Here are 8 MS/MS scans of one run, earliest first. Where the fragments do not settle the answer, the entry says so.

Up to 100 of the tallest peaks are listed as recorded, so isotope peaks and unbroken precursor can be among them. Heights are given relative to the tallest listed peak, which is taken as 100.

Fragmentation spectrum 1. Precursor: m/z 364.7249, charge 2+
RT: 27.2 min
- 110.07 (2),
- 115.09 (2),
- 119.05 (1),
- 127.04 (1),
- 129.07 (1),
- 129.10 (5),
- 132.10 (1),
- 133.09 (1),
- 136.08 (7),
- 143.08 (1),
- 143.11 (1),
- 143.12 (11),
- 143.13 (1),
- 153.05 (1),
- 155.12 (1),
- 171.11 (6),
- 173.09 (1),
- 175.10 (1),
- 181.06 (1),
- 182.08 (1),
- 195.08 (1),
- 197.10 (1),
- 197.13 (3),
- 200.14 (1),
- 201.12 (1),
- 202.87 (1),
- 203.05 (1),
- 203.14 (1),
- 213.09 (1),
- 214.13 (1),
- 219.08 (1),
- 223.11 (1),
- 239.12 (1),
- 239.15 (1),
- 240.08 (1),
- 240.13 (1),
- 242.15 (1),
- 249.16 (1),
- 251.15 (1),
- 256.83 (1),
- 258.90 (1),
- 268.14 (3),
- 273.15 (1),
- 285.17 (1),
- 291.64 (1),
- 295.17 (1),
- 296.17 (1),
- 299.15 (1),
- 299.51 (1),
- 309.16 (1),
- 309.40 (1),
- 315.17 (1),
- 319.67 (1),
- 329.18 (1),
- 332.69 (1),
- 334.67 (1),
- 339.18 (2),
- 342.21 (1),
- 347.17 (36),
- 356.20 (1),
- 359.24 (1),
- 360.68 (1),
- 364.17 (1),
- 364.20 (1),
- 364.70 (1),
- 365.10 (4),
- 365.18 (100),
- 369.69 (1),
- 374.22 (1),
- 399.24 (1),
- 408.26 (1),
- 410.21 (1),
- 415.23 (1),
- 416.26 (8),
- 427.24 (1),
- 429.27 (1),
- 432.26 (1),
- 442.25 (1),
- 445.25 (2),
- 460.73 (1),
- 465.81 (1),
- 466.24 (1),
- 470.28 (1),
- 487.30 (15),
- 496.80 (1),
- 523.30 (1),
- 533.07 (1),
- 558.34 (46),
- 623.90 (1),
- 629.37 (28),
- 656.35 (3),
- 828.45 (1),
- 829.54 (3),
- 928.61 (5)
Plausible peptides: {"VAAAGRAL": 0.75, "VAAAGRLA": 0.20}
Another sequence also explains some of the peaks.
Neutral mass: 727.435 Da
Identified fragments, taking the likeliest candidate: [(115.09, "internal-AA-CO"), (129.07, "internal-AG"), (132.10, "y1"), (143.08, "internal-AA"), (143.12, "a2"), (171.11, "b2"), (203.14, "y2"), (214.13, "internal-GR"), (242.15, "b3"), (285.17, "internal-AGR"), (342.21, "y3-NH3"), (356.20, "internal-AAGR"), (359.24, "y3"), (416.26, "y4"), (470.28, "y5-NH3"), (487.30, "y5"), (558.34, "y6"), (629.37, "y7")]

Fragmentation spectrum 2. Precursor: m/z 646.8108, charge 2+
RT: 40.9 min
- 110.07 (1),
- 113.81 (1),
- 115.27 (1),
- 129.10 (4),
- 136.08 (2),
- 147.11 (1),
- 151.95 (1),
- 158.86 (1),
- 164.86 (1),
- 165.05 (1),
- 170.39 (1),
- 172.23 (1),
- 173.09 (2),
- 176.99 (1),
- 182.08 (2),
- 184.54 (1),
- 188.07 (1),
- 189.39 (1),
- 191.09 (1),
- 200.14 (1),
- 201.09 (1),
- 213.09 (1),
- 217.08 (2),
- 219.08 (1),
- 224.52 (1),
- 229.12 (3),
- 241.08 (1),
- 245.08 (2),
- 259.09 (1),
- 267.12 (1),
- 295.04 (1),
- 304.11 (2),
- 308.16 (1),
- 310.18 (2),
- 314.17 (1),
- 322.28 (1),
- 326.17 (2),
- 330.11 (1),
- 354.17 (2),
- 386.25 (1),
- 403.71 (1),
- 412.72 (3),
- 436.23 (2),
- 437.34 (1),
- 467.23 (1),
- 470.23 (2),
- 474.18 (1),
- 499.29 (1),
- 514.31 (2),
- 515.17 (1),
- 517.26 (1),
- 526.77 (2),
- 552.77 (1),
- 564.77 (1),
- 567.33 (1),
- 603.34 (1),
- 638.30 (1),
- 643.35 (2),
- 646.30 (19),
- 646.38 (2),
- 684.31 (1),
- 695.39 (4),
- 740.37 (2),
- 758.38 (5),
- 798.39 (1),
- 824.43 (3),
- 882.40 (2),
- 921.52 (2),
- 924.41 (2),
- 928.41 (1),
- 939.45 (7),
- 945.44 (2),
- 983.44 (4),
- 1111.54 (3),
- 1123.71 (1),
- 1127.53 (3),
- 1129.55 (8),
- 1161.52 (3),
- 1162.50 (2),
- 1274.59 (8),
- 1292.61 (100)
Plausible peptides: {"[Gln->pyro-Glu]-QEIDEQRTKY": 0.99}
Formula: C55H85N15O21
Neutral mass: 1291.607 Da
Identified fragments: [(136.08, "immonium Y"), (182.08, "y1"), (213.09, "a2"), (241.08, "b2"), (310.18, "y2"), (326.17, "a3"), (354.17, "b3"), (386.25, "internal-RTK"), (403.71, "y6-H2O^2"), (412.72, "y6^2"), (470.23, "y7^2"), (514.31, "internal-QRTK"), (526.77, "y8^2"), (567.33, "y4"), (638.30, "prec-NH3^2"), (695.39, "y5"), (824.43, "y6"), (882.40, "b7"), (939.45, "y7"), (983.44, "b8"), (1111.54, "b9"), (1292.61, "prec")]

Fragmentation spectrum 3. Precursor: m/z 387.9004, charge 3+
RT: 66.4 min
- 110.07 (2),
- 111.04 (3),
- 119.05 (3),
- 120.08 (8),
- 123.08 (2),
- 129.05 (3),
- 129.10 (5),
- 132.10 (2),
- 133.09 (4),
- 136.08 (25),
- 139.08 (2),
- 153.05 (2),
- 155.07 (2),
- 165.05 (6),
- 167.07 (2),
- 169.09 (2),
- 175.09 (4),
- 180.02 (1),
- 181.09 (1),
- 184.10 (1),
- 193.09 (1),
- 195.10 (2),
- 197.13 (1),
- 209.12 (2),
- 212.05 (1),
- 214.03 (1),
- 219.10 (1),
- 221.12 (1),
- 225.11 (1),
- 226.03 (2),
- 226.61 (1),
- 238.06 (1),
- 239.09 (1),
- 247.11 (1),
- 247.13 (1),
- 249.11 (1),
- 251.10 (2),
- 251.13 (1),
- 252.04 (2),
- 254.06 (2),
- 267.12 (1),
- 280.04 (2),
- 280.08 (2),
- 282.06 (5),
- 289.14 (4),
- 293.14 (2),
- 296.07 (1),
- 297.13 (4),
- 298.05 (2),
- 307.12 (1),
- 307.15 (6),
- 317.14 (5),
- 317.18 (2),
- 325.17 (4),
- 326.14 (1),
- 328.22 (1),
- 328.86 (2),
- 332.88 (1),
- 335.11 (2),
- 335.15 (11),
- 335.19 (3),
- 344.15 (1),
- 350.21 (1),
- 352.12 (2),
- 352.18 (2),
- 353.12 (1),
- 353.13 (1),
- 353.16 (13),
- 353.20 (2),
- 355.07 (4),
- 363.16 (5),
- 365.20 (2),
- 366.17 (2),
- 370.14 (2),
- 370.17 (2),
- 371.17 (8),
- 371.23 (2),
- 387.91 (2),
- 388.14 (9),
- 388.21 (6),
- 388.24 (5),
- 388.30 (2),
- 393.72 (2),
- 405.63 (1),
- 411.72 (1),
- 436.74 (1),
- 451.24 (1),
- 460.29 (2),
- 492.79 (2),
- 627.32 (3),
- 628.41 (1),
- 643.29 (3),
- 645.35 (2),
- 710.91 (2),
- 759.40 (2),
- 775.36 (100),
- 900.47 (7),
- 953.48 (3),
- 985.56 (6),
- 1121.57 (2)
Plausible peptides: unidentified
Neutral mass: 1160.679 Da

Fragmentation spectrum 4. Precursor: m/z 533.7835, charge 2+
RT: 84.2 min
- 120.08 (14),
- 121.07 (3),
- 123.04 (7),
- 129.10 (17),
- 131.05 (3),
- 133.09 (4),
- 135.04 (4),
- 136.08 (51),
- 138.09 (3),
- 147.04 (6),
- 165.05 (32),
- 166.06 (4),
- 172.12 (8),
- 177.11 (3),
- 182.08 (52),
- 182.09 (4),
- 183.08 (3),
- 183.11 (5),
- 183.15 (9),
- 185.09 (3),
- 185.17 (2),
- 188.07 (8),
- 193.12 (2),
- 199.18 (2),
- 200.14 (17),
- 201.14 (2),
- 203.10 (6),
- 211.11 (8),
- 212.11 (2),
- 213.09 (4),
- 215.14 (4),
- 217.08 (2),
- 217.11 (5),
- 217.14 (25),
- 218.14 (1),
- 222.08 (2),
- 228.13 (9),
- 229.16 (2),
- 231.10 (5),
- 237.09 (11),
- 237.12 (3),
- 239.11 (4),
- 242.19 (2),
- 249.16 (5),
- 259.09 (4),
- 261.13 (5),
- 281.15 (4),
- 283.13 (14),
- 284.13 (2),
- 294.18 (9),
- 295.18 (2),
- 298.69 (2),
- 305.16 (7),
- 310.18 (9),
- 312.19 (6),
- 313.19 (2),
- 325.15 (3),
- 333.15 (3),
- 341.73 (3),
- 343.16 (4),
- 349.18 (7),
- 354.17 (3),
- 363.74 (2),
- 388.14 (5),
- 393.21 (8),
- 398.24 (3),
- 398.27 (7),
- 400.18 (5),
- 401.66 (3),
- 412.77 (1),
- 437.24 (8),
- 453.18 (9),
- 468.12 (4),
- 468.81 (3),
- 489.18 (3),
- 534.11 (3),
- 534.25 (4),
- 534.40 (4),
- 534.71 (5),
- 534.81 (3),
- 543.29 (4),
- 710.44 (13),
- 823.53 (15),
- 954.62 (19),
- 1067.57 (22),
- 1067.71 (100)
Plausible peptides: not identified
Neutral mass: 1065.552 Da

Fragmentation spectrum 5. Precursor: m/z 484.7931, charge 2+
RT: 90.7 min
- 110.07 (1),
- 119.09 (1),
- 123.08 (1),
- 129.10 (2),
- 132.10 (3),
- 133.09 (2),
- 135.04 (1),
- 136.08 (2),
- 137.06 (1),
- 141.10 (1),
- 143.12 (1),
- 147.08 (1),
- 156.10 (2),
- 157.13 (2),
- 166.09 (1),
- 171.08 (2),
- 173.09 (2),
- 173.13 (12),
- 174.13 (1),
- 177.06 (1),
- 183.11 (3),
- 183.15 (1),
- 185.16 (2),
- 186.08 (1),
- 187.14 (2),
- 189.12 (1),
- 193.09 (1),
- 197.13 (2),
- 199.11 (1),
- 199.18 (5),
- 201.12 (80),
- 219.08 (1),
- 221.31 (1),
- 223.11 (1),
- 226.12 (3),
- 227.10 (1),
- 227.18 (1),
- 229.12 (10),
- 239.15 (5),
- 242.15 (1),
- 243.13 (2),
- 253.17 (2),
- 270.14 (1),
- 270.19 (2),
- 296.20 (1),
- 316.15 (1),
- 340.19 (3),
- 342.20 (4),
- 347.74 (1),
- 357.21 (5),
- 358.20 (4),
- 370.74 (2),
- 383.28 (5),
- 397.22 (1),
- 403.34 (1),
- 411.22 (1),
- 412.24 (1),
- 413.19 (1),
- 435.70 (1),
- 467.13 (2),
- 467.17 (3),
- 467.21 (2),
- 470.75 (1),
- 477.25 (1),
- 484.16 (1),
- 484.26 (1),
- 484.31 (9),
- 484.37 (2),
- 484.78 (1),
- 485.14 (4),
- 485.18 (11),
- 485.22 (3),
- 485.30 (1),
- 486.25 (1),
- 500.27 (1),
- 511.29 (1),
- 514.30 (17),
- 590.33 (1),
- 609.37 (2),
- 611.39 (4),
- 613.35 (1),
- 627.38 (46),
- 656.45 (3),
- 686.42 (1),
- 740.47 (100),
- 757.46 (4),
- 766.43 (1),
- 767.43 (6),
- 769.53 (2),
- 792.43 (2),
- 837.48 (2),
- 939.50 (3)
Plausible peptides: {"DILLRPEL": 0.90}
Formula: C44H77N11O13
Neutral mass: 967.572 Da
Identified fragments: [(132.10, "y1"), (199.11, "internal-PE-CO"), (199.18, "internal-IL-CO"), (201.12, "a2"), (227.10, "internal-PE"), (227.18, "internal-IL"), (229.12, "b2"), (243.13, "y2-H2O"), (270.19, "internal-LR"), (340.19, "y3-H2O"), (342.20, "b3"), (358.20, "y3"), (370.74, "y6^2"), (383.28, "internal-LLR"), (514.30, "y4"), (609.37, "y5-H2O"), (611.39, "b5"), (627.38, "y5"), (740.47, "y6"), (837.48, "b7")]

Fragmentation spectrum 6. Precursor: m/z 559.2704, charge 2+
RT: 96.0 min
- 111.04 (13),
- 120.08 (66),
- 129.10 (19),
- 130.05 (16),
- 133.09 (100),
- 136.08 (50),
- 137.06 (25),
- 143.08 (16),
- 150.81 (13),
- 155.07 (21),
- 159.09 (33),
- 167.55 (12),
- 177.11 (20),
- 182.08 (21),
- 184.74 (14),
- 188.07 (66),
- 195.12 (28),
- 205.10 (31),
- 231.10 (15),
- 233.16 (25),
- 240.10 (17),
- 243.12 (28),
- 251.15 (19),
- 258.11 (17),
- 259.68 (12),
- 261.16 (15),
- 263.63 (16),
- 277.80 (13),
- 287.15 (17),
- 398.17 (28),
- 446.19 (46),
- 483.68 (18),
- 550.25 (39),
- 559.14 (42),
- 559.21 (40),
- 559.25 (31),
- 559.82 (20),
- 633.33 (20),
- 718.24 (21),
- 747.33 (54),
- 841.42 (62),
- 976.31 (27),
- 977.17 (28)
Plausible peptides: unassigned
Neutral mass: 1116.526 Da

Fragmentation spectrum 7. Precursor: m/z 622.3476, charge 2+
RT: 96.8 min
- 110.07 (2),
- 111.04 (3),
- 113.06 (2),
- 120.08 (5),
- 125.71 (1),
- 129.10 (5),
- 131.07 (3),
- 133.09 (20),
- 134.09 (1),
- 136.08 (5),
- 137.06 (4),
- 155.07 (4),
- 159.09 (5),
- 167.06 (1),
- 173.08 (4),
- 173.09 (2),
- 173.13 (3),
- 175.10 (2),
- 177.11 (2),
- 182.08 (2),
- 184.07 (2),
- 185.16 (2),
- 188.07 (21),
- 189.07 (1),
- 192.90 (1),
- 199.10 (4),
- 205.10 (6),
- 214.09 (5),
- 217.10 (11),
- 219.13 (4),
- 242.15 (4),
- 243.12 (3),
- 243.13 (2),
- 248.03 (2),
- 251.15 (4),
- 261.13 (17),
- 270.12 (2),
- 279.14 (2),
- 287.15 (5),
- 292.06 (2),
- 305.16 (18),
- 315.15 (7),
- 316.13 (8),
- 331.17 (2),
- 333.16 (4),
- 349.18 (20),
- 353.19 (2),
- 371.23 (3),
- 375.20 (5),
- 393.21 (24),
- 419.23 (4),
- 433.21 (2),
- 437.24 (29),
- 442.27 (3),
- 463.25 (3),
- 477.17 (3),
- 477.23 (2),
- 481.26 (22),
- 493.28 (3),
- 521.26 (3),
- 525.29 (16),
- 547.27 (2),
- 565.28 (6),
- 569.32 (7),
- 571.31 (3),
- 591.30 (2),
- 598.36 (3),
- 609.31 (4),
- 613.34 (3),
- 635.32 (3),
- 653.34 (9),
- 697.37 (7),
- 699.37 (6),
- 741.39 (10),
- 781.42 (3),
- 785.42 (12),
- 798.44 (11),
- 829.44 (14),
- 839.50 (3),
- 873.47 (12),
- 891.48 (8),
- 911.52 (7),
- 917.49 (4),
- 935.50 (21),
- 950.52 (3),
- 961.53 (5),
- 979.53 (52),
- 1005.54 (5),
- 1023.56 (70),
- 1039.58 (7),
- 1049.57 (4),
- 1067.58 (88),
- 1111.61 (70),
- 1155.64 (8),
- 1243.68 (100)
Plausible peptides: none found
Neutral mass: 1242.681 Da

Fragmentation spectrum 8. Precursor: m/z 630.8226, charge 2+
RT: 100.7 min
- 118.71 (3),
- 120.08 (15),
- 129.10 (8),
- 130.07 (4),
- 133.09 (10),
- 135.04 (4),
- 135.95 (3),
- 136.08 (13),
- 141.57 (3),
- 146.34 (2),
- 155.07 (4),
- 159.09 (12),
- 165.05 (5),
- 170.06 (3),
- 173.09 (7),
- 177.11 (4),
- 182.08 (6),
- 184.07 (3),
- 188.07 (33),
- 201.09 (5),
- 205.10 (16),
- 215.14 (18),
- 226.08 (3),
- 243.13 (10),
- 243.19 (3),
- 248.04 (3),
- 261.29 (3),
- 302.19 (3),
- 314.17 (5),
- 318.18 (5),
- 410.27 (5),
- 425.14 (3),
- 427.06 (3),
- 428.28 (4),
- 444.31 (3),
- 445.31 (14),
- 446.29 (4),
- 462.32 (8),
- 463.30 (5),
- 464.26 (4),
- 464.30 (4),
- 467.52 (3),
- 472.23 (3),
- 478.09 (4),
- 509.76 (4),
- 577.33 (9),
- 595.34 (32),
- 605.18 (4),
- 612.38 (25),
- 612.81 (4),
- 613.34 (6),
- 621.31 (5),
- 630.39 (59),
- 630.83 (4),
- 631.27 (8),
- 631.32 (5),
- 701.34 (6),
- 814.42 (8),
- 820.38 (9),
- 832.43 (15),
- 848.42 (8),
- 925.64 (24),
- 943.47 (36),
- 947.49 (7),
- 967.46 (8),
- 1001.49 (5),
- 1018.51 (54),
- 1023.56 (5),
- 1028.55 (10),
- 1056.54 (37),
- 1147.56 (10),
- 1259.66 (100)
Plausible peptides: {"LEWERTQLW": 0.95}
Formula: C59H85N15O16
Neutral mass: 1259.631 Da
Identified fragments: [(159.09, "immonium W"), (205.10, "y1"), (215.14, "a2"), (243.13, "b2"), (318.18, "y2"), (472.23, "b7^2"), (509.76, "y7^2"), (814.42, "y6-H2O"), (832.43, "y6"), (943.47, "b7"), (1001.49, "y7-NH3"), (1018.51, "y7"), (1028.55, "a8"), (1056.54, "b8"), (1147.56, "y8")]

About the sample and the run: Organism of origin: Homo sapiens. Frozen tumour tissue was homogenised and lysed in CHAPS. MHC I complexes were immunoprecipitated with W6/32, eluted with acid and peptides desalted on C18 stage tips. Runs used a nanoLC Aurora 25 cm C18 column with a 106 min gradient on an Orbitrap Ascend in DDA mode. Experimental condition: material: primary tumor tissue (colon); clinical group: colorectal signet ring cell carcinoma; extract: HLA class I peptides (W6/32 immunoprecipitation). A protease was not used on the sample before the peptides were measured. The mass spectrometer used for acquisition was Orbitrap Ascend.